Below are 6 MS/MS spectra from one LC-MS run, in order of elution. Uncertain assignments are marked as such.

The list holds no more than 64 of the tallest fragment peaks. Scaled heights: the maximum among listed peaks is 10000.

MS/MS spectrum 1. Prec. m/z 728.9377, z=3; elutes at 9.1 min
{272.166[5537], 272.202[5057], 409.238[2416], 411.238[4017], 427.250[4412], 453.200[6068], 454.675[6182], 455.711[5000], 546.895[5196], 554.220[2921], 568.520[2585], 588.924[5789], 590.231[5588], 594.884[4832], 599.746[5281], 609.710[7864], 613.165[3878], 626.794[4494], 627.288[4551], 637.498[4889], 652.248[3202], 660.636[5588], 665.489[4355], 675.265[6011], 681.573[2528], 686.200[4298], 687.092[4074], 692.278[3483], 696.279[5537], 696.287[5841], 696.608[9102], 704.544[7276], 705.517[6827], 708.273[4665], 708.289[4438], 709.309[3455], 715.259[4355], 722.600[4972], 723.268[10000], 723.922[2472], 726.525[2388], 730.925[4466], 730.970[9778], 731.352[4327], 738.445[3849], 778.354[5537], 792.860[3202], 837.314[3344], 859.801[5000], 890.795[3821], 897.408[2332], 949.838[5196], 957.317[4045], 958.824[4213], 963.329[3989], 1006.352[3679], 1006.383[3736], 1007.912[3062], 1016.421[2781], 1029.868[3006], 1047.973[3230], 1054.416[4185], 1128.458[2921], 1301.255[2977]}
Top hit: RHY[Phospho]NGEAY[Phospho]EDDEHHPR (confidence 90%)
Bonds covered: 6 of 15
Source protein: DnaJ homolog subfamily A member 1 (DNAJA1, P31689)
Location: 374-389
Organism: Homo sapiens
Residues whose order the peaks leave open: R1-G5, Y8-E9, D10-H13, P15-R16
Fragment assignments: y3 at 409.238 | y7²⁺ at 453.200 | b7²⁺ at 454.675 | precursor-H3PO4³⁺ at 696.279 | precursor-H3PO4³⁺ 13C at 696.608 | b5 at 708.273 | precursor-NH3³⁺ at 723.268 | b6 at 837.314 | b14²⁺ at 957.317 | y15-NH3²⁺ at 1006.352 | y8-H2O at 1016.421

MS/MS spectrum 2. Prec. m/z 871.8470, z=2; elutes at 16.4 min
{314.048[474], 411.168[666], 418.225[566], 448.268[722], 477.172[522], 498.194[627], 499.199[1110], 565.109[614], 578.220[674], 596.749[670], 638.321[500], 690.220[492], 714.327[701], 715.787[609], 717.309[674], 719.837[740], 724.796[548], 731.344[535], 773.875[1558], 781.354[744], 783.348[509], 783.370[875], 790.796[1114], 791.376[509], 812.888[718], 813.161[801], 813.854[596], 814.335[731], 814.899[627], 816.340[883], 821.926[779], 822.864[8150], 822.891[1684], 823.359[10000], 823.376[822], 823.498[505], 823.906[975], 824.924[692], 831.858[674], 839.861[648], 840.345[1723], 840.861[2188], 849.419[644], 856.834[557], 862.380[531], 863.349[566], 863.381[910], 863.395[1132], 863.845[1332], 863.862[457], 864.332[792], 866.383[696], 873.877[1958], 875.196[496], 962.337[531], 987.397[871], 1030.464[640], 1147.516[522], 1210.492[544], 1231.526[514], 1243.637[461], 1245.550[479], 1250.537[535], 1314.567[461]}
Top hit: FM[Oxidation]EQSRS[Phospho]PSVSPS[Phospho]K (confidence 40%) or FM[Oxidation]EQS[Phospho]RSPSVSPS[Phospho]K (confidence 20%) or FM[Oxidation]EQSRS[Phospho]PSVS[Phospho]PSK (confidence 15%) or FM[Oxidation]EQS[Phospho]RSPSVS[Phospho]PSK (confidence 10%)
Source protein: Syndetin (VPS50, Q96JG6)
Location: 488-501
Organism: Homo sapiens
Fragment assignments (top candidate): y3 at 411.168 | y4 at 498.194 | y12-H2O²⁺ at 715.787 | y12²⁺ at 724.796 | b6-CH4SO at 731.344 | y7 at 781.354 | precursor-H3PO4²⁺ at 822.864 | precursor-H3PO4²⁺ 13C at 823.359 | precursor-NH3²⁺ at 863.349 | b7 at 962.337 | b10-H3PO4 at 1147.516

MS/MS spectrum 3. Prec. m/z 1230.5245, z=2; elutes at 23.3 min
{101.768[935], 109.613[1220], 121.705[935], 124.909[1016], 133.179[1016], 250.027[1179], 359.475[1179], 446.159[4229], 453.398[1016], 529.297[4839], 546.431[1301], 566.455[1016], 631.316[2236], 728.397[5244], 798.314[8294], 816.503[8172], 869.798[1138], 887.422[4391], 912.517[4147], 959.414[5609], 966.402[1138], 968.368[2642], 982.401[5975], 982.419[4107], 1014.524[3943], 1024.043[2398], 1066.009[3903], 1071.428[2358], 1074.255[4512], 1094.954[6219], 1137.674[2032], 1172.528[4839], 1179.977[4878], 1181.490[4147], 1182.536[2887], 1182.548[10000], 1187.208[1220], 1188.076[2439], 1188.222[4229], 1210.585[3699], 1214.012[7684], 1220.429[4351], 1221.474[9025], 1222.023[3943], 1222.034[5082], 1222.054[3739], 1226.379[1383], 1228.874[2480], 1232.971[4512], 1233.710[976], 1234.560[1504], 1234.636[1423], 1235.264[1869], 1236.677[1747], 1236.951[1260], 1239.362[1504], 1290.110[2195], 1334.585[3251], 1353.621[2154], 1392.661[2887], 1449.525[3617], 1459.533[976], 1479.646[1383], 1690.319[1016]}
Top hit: ALSSAVQASPTS[Phospho]PGGSPSS[Phospho]PSSGQR (confidence 40%) or ALSSAVQAS[Phospho]PTSPGGSPSS[Phospho]PSSGQR (confidence 30%) or ALSSAVQASPTS[Phospho]PGGSPS[Phospho]SPSSGQR (confidence 5%) or ALSSAVQAS[Phospho]PTSPGGSPS[Phospho]SPSSGQR (confidence 5%)
Fragment assignments (top candidate): b6 at 529.297 | y6 at 631.316 | b8 at 728.397 | y7 at 798.314 | y9 at 982.401 | y22²⁺ at 1094.954 | y13-H3PO4 at 1182.548 | precursor-NH3²⁺ at 1222.023 | b14 at 1334.585

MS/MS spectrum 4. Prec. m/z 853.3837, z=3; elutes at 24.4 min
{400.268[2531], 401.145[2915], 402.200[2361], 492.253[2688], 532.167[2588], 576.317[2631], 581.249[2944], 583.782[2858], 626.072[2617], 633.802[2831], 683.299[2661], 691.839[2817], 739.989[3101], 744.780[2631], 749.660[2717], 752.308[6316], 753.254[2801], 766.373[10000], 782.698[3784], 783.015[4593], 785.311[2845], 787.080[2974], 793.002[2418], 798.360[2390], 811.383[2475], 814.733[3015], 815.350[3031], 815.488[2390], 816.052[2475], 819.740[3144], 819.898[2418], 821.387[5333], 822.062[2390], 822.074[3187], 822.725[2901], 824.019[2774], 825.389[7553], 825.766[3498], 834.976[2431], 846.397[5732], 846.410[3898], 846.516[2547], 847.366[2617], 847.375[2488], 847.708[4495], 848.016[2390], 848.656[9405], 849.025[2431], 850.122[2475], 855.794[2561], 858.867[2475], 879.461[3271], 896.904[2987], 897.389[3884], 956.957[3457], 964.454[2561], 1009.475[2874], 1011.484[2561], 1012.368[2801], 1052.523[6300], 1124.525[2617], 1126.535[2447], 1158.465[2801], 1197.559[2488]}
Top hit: VNPHKVS[Phospho]PASSVDS[Phospho]NIPSSQGYK (confidence 30%) or VNPHKVS[Phospho]PASS[Phospho]VDSNIPSSQGYK (confidence 10%) or VNPHKVSPASS[Phospho]VDS[Phospho]NIPSSQGYK (confidence 10%)
Fragment assignments (top candidate): b5 at 576.317 | b11-H2O²⁺ at 583.782 | b12-NH3²⁺ at 633.802 | y7 at 766.373 | precursor-H2O³⁺ at 847.375 | precursor-NH3³⁺ at 847.708 | y16²⁺ at 858.867 | y8 at 879.461 | b16²⁺ at 896.904

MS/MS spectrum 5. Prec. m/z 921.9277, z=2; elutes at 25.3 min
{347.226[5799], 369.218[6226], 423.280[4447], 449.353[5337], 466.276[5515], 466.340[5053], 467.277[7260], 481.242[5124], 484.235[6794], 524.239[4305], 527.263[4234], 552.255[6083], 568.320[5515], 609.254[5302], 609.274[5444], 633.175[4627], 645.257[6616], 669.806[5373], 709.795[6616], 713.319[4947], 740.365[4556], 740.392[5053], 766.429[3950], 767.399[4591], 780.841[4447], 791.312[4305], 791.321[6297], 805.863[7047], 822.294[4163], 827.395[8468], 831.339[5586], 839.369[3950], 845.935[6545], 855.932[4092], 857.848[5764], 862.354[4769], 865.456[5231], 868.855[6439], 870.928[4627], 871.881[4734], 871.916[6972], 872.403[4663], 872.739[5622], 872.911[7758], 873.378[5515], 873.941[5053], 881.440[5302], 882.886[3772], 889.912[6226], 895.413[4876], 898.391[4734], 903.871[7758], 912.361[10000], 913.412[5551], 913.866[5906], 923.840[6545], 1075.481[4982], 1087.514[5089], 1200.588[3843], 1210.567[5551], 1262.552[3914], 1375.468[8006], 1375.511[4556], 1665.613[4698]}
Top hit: QNQTTAISTPAS[Phospho]SEISK (confidence 20%) or QNQTTAISTPASS[Phospho]EISK (confidence 15%) or QNQTTAISTPASSEIS[Phospho]K (confidence 10%) or QNQTT[Phospho]AISTPASSEISK (confidence 5%)
Fragment assignments (top candidate): y3 at 347.226 | b7-NH3 at 740.365 | b8-NH3 at 827.395 | y8 at 898.391 | precursor-NH3²⁺ at 913.412 | b12-H2O at 1262.552

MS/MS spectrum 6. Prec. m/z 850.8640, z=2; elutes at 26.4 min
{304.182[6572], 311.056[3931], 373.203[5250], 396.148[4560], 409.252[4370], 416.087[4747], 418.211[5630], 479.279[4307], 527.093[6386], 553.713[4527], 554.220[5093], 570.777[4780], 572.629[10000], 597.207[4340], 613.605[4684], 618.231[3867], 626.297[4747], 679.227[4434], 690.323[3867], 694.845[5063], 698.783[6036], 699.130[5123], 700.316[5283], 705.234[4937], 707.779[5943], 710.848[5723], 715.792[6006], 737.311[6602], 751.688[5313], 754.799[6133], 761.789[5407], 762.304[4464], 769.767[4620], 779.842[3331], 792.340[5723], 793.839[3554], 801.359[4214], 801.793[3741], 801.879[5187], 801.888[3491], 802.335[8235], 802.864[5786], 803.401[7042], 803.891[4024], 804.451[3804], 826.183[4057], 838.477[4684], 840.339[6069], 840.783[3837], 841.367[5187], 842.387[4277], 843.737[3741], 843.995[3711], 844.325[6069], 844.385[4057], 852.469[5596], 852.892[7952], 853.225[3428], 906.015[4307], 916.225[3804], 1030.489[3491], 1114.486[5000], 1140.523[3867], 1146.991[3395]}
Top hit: RYY[Phospho]DEVEAEGYVK (confidence 25%) or RY[Phospho]YDEVEAEGYVK (confidence 15%) or RYYDEVEAEGY[Phospho]VK (confidence 10%)
Fragment assignments (top candidate): y3 at 409.252 | b8²⁺ at 553.713 | b8²⁺ 13C at 554.220 | b9²⁺ at 618.231 | precursor-H3PO4²⁺ at 801.879

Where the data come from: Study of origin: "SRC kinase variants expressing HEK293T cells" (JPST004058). Sample: Homo sapiens. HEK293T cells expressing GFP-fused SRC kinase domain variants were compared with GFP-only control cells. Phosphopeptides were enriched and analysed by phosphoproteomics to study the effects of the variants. Recorded for this sample: strain: HEK293T; material: cell lysate; extract: TiO2 phosphopeptide enrichment. Cleavage enzyme: trypsin.